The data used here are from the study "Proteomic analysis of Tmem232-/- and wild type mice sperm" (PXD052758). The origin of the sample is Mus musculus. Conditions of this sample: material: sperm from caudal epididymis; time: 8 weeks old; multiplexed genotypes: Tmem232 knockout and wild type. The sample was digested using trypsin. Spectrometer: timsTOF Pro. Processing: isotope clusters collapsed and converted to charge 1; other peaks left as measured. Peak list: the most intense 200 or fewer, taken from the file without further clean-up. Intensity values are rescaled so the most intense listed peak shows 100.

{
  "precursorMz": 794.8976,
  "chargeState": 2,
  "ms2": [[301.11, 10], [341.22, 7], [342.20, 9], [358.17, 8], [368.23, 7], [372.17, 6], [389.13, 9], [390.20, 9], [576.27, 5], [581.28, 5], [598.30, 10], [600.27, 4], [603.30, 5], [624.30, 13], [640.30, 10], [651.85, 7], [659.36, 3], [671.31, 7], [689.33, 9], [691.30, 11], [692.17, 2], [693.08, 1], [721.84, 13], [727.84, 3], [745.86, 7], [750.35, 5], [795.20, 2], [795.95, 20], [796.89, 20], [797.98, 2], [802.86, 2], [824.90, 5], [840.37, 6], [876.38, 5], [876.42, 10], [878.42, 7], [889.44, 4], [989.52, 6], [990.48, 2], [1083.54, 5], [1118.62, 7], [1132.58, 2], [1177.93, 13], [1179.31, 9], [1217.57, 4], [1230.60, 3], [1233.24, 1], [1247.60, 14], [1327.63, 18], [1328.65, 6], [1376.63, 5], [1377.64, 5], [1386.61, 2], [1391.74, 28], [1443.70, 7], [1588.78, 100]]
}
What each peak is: y3 (390.20), y4 (576.27), y5 (691.30), y7 (876.42), y8 (989.52), y10 (1247.60), y10^2 (624.30), y11 (1376.63), b3 (342.20), b11 (1327.63), b12^2 (721.84), p (1588.78), LEE internal (372.17), b11 iso1 (1328.65), y11 iso1 (1377.64)
Call: VLEEELGKDWQDK 99%
Molecular formula: C70H109N17O25; Share of listed intensity explained: 45%; Bonds covered: 9 of 12; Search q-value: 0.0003; Source protein: Atypical kinase COQ8B, mitochondrial (Coq8b, Q566J8); Position in protein: 195-207; Species: Mus musculus